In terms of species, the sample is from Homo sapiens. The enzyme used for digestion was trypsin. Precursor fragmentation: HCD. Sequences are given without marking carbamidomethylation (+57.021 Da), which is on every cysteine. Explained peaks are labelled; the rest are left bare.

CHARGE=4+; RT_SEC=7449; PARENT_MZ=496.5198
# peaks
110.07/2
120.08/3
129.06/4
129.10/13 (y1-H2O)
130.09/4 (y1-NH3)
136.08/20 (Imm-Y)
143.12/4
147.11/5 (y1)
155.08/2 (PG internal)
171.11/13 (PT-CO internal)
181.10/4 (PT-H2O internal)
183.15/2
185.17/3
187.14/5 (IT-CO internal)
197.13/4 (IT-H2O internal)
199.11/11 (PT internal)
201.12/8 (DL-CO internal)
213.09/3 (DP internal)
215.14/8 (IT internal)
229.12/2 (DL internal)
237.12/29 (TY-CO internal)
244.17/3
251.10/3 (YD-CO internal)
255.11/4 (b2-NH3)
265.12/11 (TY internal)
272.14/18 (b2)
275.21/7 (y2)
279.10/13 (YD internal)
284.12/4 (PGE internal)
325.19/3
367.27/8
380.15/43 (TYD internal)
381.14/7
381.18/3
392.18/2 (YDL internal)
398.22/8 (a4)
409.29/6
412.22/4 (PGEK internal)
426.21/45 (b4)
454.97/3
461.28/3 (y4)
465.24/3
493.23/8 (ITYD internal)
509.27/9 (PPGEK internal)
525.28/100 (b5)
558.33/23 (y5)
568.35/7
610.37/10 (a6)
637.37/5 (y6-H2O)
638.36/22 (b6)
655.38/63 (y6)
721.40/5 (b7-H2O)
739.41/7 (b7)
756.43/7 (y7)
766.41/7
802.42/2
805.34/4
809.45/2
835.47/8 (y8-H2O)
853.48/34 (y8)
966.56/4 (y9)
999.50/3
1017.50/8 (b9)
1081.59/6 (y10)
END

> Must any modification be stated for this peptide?
No modifications to list.

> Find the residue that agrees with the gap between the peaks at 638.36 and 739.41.
The gap is 101.05, which matches threonine (T), residue mass 101.05.

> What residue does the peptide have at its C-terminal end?
Lysine (K)

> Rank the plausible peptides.
  RDPGVITYDLPTPPGEKK, probability 0.99

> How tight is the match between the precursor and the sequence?
A theoretical m/z of 496.5191 puts the error at +1.4 ppm.

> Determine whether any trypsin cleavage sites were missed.
2 skipped, after R1 and K17.